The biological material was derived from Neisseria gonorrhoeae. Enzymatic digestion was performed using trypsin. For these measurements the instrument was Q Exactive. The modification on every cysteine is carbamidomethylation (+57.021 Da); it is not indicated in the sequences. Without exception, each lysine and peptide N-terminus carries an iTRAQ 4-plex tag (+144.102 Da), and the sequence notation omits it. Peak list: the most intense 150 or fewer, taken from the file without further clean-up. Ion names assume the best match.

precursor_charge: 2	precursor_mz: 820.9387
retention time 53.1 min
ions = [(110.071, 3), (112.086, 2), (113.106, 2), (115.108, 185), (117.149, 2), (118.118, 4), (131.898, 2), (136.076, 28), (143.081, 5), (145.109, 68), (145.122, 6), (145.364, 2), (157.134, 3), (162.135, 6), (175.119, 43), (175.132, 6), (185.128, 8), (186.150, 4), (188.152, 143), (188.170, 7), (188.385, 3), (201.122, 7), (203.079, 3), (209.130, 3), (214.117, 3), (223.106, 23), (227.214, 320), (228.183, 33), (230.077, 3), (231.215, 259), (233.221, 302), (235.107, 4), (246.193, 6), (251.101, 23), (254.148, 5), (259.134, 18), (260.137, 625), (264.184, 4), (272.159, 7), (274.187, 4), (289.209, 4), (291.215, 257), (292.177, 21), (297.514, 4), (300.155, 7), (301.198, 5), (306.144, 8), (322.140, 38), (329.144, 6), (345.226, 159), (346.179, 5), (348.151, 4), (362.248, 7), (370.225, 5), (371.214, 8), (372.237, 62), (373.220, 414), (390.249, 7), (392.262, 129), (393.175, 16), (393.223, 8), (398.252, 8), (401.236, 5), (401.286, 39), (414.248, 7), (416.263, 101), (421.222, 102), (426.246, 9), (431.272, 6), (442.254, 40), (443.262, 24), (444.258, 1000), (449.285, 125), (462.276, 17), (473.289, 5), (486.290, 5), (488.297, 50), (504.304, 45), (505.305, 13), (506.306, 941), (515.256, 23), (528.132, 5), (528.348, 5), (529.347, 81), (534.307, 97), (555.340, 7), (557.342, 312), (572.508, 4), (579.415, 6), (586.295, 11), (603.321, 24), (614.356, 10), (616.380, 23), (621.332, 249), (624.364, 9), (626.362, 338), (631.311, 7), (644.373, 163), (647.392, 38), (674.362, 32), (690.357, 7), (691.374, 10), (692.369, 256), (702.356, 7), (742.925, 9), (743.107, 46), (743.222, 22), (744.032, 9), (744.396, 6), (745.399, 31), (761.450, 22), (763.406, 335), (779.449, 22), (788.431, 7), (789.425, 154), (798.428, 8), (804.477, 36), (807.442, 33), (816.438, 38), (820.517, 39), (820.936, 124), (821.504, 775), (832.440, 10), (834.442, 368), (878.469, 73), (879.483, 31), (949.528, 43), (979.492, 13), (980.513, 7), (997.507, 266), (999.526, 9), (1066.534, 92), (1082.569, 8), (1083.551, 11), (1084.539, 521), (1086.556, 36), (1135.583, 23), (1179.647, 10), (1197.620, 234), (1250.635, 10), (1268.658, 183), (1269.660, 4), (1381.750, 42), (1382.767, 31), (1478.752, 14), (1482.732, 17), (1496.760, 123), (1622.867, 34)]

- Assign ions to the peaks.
  y1 +K	291.215
y2 +T	392.262
y3 +G	449.285
y4 +G	506.306
y5 +N(deam)	621.332
y6 +A	692.369
y7 +A	763.406
y8 +A	834.442
y9 +Y	997.507
y10 +S	1084.539
y11 +L	1197.620
y12 +A	1268.658
y13 +I	1381.750
y13^2	691.374
b1 +D	260.137
b2 +I	373.220
b3 +A	444.258
b4 +L	557.342
b5 +S	644.373
b6 +Y	807.442
b7 +A	878.469
b10 +AAN(deam)	1135.583
y1-NH3	274.187
y3-H2O	431.272
y4-H2O	488.297
y5-H2O	603.321
y6-H2O	674.362
y7-H2O	745.399
y8-H2O	816.438
y9-H2O	979.492
y10-H2O	1066.534
b3-H2O	426.246
b5-H2O	626.362
b6-H2O	789.425
a2	345.226
a3	416.263
a4	529.347
a5	616.380
precursor^2	820.936
int. AA	143.081
int. IA-CO	157.134
int. IA	185.128
int. LS	201.122
int. AAA	214.117
int. SY-CO	223.106
int. N(deam)GG	230.077
int. YA	235.107
int. SY	251.101
int. ALS-H2O	254.148
int. ALS	272.159
int. YAA	306.144
int. SYA	322.140
int. AAAN(deam)	329.144
int. SYAA	393.175
immonium Y	136.076
cleaved tag	145.109
tag reporter	115.108
y12 13C	1269.660

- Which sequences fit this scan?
  DIALSYAAAN(deam)GGTK
Assignment confidence: secure